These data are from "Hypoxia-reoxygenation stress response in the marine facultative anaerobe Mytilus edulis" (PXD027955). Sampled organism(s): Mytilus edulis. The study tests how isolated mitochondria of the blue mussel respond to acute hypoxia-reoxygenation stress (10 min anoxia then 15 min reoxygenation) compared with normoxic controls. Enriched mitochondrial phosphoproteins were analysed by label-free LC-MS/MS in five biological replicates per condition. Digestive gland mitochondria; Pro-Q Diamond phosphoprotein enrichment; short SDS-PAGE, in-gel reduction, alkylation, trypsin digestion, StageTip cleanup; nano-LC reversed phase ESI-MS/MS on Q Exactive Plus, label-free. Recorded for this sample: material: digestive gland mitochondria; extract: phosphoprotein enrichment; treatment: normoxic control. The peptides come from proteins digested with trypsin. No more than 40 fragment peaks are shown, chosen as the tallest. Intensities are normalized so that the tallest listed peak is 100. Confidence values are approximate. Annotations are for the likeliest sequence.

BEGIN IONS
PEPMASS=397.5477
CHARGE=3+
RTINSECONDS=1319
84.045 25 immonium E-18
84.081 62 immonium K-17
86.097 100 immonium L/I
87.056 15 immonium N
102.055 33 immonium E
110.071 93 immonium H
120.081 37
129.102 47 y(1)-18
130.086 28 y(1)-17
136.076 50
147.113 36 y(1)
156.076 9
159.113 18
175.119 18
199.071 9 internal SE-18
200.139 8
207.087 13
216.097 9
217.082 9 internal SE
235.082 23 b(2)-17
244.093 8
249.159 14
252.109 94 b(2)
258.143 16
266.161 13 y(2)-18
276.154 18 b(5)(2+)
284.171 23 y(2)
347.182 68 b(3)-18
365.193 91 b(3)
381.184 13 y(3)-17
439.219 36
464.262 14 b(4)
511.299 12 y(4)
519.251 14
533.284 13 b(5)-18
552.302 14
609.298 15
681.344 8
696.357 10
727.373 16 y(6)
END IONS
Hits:
  HNIVSEINHK (0.99)
Mods: none
Theoretical neutral mass: 1189.6204 Da
Mass error: +0.8 ppm
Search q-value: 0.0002
From protein: Uncharacterized protein (MEDL_33274, A0A8S3SI03)
Location: 15-24
Precursor neutral mass: 1189.621 Da
Order taken from the database: H1-N2, I7-N8